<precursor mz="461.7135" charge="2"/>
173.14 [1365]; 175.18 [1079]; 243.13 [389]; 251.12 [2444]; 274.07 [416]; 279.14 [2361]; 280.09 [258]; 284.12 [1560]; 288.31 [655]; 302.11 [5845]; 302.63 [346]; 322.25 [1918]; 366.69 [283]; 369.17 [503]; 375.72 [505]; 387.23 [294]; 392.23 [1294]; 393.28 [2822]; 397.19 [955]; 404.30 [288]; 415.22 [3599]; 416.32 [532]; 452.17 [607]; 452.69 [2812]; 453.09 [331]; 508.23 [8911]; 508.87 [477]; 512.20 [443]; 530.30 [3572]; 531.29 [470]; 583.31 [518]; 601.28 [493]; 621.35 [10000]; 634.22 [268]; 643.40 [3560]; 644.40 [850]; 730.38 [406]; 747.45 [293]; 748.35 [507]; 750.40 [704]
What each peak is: 173.14 -> b2, 175.18 -> y1, 274.07 -> a3, 284.12 -> b3-H2O, 302.11 -> b3, 322.25 -> y2, 375.72 -> y6 2+, 387.23 -> a4, 393.28 -> y3, 397.19 -> b4-H2O, 404.30 -> y7 2+, 415.22 -> b4, 416.32 -> b4 13C, 452.69 -> precursor-H2O 2+, 508.23 -> y4, 512.20 -> b5-H2O, 530.30 -> b5, 531.29 -> b5 13C, 583.31 -> b6-H2O, 601.28 -> b6, 621.35 -> y5, 730.38 -> b7-H2O, 748.35 -> b7, 750.40 -> y6
Ranking: {"DGELDAFR": "almost certain"}
PTMs: none
Chemical formula: C39H59N11O15
Share of listed intensity explained: 77%
Protein: Nicotinamide phosphoribosyltransferase (AB1Y20_012636, A0AB34IL64)
Neutral mass: 921.412 Da

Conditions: The analysed material came from Prymnesium parvum. The sample: strain: 12B1; material: lyophilized cell pellet; extract: tryptic peptides (urea/SDS lysate). Cleaved with trypsin. Fragmentation: CID; instrument: Orbitrap Fusion. Fragment masses are of low resolution, good to about 0.5 m/z.